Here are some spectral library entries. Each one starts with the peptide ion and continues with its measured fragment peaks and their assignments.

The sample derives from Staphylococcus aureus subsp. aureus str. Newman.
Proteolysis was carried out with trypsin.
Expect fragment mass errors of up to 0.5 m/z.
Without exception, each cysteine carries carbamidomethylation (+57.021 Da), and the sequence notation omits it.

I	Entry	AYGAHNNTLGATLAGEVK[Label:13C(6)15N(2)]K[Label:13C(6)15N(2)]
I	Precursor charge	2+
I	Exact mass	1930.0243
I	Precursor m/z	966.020
Ion m/z   Intensity assignment
-----------------------------
635.5     180
752.4     183
753.5     258
785.0     428       y15²⁺
820.3     170
829.4     182       b8
840.4     172
849.2     418       y17²⁺
852.6     212
857.1     404
861.7     303       y8
872.2     330
877.6     286
898.6     346
912.5     295
921.7     1000
930.8     198       y18²⁺
942.6     339       b9
948.4     860
949.2     596
989.7     376       y10
990.8     177       y10 13C
1070.6    263       b11
1071.6    172       b11 13C
1079.7    312
1102.9    208       y11
1178.7    194
1179.7    243
1203.8    170       y12
1277.8    198
1278.8    306
1317.9    295       y13
1318.9    171       y13 13C
1355.8    179       b14
1356.7    210
1431.8    301       y14
1432.9    228       y14 13C
1492.9    349
1505.9    184
1542.0    170       b16
Assignment confidence: confident, 99%

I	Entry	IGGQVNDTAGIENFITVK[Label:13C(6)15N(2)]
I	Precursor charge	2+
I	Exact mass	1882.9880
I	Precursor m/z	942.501
Ion m/z   Intensity assignment
-----------------------------
355.2     243       y3
457.3     299
458.2     414
459.4     330
684.4     200       b7
693.5     160
694.5     260
708.8     131
712.6     119       y6-NH3
729.5     269       y6
730.4     139       y6 13C
768.4     114       b8-NH3
792.7     154
793.6     441
810.5     220
811.6     614
838.5     141       b9-H2O
856.5     285       b9
857.5     139       b9 13C
858.5     582       y7
859.6     159       y7 13C
924.7     401
925.6     172
971.7     124       y8
1026.6    212       b11
1027.7    138       b11 13C
1028.7    1000      y9
1029.6    449       y9 13C
1099.7    714       y10
1100.7    301       y10 13C
1128.0    120
1200.7    554       y11
1201.8    224       y11 13C
1315.9    261       y12
1316.9    121       y12 13C
1412.9    115       y13-NH3
1429.9    653       y13
1430.9    405       y13 13C
1528.9    250       y14
1530.0    263       b15
Assignment confidence: confident, 99%

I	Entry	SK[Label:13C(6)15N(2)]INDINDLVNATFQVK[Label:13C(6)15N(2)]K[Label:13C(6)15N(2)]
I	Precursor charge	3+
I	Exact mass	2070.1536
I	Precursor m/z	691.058
Ion m/z   Intensity assignment
-----------------------------
476.4     110       y8²⁺
488.8     47
497.4     66
525.7     51
566.3     50        b5
582.6     115       y10²⁺
586.0     90
653.4     129       b12²⁺
662.3     122       y17³⁺ or b6-NH3
665.5     105       y5
673.4     140
676.6     65
678.9     124
679.6     146       b6
681.7     132
752.7     52
753.7     197       y13²⁺
766.6     161       y6
767.6     41        y6 13C
801.8     50
802.7     103
811.1     171       y14²⁺
837.8     153
838.8     51
859.4     79
868.2     647       y15²⁺
869.1     90
908.6     192       b8
915.9     129
924.0     118
924.8     1000      y16²⁺
934.7     94        y8-NH3
950.7     115
951.6     415       y8
952.6     90        y8 13C
967.8     47
1021.5    165       b9
1022.6    79        b9 13C
1050.8    97        y9
1120.7    52        b10
Assignment confidence: confident, 99%

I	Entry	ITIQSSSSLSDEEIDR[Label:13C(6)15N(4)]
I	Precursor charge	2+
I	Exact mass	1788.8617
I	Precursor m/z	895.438
Ion m/z   Intensity assignment
-----------------------------
310.2     51        b3-H2O
525.3     59
527.4     55
542.3     108       y4
612.5     68        b6-H2O
653.3     59        y5-H2O
671.4     98        y5
707.5     60
714.0     54
722.8     252
731.8     147       y13²⁺
768.6     176
769.5     57
770.6     89
779.5     128       y14-H2O²⁺
786.4     293       y6
788.3     265       y14²⁺
820.4     80
860.2     112
863.6     89
872.6     149
873.4     1000      y7
877.5     683
878.6     124
881.4     77
883.3     73
917.5     63        b9
986.5     254       y8
1055.6    76        y9-H2O
1072.7    53
1073.6    368       y9
1119.7    72        b11
1160.6    426       y10
1229.9    58
1247.7    373       y11
1262.7    52
1298.8    109
1334.7    839       y12
1462.9    163       y13 or a14
1576.0    69        y14
Assignment confidence: confident, 99%